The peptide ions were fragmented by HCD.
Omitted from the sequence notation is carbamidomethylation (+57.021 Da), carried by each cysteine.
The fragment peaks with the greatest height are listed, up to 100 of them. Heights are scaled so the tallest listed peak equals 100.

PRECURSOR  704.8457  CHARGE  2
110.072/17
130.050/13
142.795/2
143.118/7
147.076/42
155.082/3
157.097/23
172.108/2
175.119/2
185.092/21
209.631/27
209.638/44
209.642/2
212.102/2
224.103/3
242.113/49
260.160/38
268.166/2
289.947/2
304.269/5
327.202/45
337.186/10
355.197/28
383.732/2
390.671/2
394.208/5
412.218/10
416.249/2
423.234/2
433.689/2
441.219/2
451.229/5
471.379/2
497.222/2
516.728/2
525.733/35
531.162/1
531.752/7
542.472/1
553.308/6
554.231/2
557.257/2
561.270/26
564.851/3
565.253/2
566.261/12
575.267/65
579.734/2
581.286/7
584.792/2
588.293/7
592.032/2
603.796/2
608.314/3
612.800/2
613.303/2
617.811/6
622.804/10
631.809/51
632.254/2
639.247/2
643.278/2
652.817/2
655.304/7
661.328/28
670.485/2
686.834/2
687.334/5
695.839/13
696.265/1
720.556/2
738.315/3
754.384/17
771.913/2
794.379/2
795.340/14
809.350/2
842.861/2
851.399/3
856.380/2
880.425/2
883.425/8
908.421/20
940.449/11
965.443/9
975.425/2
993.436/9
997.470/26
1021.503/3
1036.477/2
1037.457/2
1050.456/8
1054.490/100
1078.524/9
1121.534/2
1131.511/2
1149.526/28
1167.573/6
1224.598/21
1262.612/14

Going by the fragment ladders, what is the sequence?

The precursor is at m/z 704.8457, its charge is 2+, and its neutral mass is 1407.677 Da.

Start at 19.018 (water plus a proton) and follow the y series from the C-terminus:
y1 147.076: +128.058 = Q
y2 260.160: +113.084 = L/I
y? 416.249: +156.089 = tentatively R, or G + V, order unknown
y? 553.308: +137.059 = H
y? 754.384: +201.076 = tentatively N + S, order unknown
y? 883.425: +129.041 = E
y? 940.449: +57.024 = G
y? 997.470: +57.021 = G
y? 1054.490: +57.020 = G
y? 1167.573: +113.083 = L/I
y? 1224.598: +57.025 = G
The whole peptide (MH+) lies 184.09 above the last y ion, matching tentatively P + S, order unknown

With a proton (1.007) as the starting point, the b ladder from the N-terminus reads:
b2 185.092: +184.085 = tentatively P + S, order unknown
b3 242.113: +57.021 = G
b4 355.197: +113.084 = L/I
b5 412.218: +57.021 = G
b? 655.304: +243.086 = tentatively D + Q, or E + N, or G + W, order unknown
b? 856.380: +201.076 = tentatively N + S, order unknown
b? 993.436: +137.056 = H
b? 1050.456: +57.020 = G
b? 1149.526: +99.070 = V
b? 1262.612: +113.086 = L/I
From the end of the b ladder to the whole peptide (MH+, less water): 128.06 = Q

Reading, N- to C-terminus: [184.085]GLGGGE[201.076]HGVLQ (unresolved stretches are given as masses). Read L as L or I.

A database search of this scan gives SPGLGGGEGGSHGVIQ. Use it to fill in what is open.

The gap of 184.085 is SP, calculated 184.085.
The gap of 201.076 is GGS, calculated 201.075.
Peptide mass: 1407.674 Da (calculated).

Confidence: near certain
Annotated peaks: 147.08 y1 +Q, 260.16 y2 +I, 416.25 y4 +GV, 553.31 y5 +H, 754.38 y8 +GGS, 883.43 y9 +E, 940.45 y10 +G, 997.47 y11 +G, 1054.49 y12 +G, 1167.57 y13 +L, 1224.60 y14 +G, 612.80 y14^2, 661.33 y15^2 +P, 185.09 b2 +SP, 242.11 b3 +G, 355.20 b4 +L, 412.22 b5 +G, 655.30 b8 +GGE, 856.38 b11 +GGS, 993.44 b12 +H, 497.22 b12^2, 1050.46 b13 +G, 525.73 b13^2, 1149.53 b14 +V, 575.27 b14^2, 1262.61 b15 +I, 631.81 b15^2, 130.05 y1-NH3, 1036.48 y12-H2O, 1037.46 y12-NH3, 603.80 y14-H2O^2, 652.82 y15-NH3^2, 224.10 b3-H2O, 337.19 b4-H2O, 394.21 b5-H2O, 451.23 b6-H2O, 975.43 b12-H2O, 516.73 b13-H2O^2, 1131.51 b14-H2O, 566.26 b14-H2O^2, 622.80 b15-H2O^2, 157.10 a2, 327.20 a4, 965.44 a12, 1121.53 a14, 695.84 prec-H2O^2, 155.08 PG internal, 268.17 PGL internal, 110.07 H immonium, 613.30 y14^2 13C